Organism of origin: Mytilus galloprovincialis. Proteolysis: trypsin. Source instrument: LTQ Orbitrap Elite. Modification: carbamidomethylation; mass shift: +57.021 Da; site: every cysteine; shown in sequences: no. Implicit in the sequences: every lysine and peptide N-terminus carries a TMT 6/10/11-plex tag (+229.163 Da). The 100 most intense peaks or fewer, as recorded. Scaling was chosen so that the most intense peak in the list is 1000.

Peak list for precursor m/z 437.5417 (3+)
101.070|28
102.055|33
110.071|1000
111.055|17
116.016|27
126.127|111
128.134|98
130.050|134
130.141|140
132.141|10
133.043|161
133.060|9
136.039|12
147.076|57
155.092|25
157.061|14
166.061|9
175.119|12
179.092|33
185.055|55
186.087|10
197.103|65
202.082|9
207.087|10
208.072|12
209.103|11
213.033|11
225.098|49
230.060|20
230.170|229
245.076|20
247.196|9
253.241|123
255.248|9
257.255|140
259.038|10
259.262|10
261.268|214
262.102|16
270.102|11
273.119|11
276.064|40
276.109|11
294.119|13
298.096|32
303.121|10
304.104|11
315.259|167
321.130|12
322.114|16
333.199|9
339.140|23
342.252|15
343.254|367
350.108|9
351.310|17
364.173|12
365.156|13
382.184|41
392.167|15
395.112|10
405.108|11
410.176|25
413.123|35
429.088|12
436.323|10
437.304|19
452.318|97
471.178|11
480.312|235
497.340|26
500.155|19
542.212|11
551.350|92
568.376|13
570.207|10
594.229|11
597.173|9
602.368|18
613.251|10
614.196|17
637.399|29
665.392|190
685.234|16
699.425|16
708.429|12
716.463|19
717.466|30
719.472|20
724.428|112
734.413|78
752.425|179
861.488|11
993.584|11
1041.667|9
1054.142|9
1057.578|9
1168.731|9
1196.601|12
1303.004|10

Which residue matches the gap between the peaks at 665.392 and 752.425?
Measured gap 87.033 versus residue mass 87.032: a match to serine (S).

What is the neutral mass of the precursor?
Applying (m/z − 1.00728) × 3 yields 1309.603 Da.

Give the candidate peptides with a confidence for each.
LHANSHCDQ
ID confidence: 99%

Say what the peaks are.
{"101.07": "imm(Q)", "110.07": "imm(H)", "126.13": "reporter ion", "128.13": "reporter ion", "130.14": "reporter ion", "133.04": "imm(C(cam))", "147.08": "y1", "186.09": "internal AN", "197.10": "internal SH-CO", "202.08": "internal NS", "207.09": "internal SH-H2O", "209.10": "internal HA", "225.10": "internal SH", "230.17": "cleaved tag", "245.08": "y2-NH3", "262.10": "y2", "270.10": "internal HC-CO", "273.12": "internal ANS", "276.06": "internal CD", "298.10": "internal HC", "315.26": "a1", "321.13": "internal NSH-H2O", "333.20": "b4^2", "339.14": "internal NSH", "343.25": "b1", "405.11": "y3-NH3", "410.18": "internal HANS", "413.12": "internal HCD", "452.32": "a2", "480.31": "b2", "500.16": "internal SHCD", "551.35": "b3", "637.40": "a4", "665.39": "b4", "724.43": "a5", "734.41": "b5-H2O", "752.43": "b5"}

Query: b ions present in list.
b1, b2, b3, b4 and b5.

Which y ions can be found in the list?
y1 and y2.